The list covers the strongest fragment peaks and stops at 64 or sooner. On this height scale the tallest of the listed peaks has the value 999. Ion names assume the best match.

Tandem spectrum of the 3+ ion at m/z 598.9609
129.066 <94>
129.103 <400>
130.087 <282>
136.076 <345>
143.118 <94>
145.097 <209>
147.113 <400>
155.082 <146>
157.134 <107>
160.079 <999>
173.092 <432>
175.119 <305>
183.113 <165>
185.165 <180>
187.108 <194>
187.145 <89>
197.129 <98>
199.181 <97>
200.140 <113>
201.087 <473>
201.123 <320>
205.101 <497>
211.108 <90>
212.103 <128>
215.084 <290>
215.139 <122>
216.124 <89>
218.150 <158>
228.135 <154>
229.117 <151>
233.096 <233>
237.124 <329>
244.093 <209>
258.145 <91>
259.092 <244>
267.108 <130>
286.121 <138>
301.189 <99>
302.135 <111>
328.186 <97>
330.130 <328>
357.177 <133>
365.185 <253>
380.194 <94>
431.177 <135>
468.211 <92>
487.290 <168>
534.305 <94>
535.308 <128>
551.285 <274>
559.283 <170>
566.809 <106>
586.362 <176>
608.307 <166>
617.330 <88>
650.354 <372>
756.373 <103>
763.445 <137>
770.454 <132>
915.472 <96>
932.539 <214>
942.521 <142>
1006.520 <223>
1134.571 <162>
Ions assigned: 129.10 (y1-H2O); 130.09 (y1-NH3); 147.11 (y1); 200.14 (y2-H2O); 201.12 (y2-NH3); 205.10 (a2); 215.08 (b2-H2O); 218.15 (y2); 233.10 (b2); 286.12 (b3-H2O); 301.19 (y3-CH4SO); 302.14 (internal-TAE); 330.13 (internal-AEE); 357.18 (internal-EVQ); 365.19 (y3); 431.18 (internal-TAEE); 487.29 (y4-CH4SO); 551.29 (y4); 559.28 (y9-NH3 2+); 617.33 (y10 2+); 650.35 (y5); 763.45 (y6); 942.52 (y8-CH4SO); 1006.52 (y8); 1134.57 (y9)
Possible identities: {"MTAEEVQDQIVK(+58.01)M(+15.99)AK": "75%"}
Observed mass: 1793.861 Da

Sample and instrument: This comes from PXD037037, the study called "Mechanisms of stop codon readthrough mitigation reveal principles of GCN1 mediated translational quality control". Organisms in this study: Caenorhabditis elegans and Homo sapiens. Proteolytic enzyme: trypsin. Instrument: Q Exactive HF; fragmentation: HCD.